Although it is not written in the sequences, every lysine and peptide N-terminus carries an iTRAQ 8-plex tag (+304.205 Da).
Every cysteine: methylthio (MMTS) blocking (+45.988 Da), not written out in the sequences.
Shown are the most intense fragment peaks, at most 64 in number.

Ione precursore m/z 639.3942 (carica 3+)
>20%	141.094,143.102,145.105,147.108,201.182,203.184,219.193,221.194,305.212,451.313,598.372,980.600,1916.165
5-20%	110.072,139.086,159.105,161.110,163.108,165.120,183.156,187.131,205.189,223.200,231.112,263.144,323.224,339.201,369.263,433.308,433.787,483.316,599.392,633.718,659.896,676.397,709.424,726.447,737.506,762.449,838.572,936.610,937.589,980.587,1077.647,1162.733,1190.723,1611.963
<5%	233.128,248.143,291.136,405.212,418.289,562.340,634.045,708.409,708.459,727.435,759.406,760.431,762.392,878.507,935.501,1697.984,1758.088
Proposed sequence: KENPLQFK (very high)
PTMs: only the fixed ones | Elemental formula: C67[13C]21H146N21[15N]3O22 | Monoisotopic mass: 1915.1659 Da | Precursor error: -2.7 ppm | Share of listed intensity explained: 33% | Observed mass: 1915.161 Da
Fragment ions:
ion	m/z
y1	451.313
y3	726.447
b1	737.506
b1^2	369.263
b2^2	433.787
b3	980.600
b4	1077.647
b5	1190.723
b6^2	659.896
y1-18	433.308
y3-17	709.424
a2	838.572
a5	1162.733
precursor-17^3	633.718
precursor	1916.165
int(PLQ)	339.201
intact tag	305.212

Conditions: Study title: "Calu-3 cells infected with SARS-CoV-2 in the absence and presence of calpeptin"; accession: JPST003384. The sample was obtained from Homo sapiens. Sample conditions: strain: Calu-3; material: cells. Proteolysis: trypsin. Measured on TripleTOF 5600.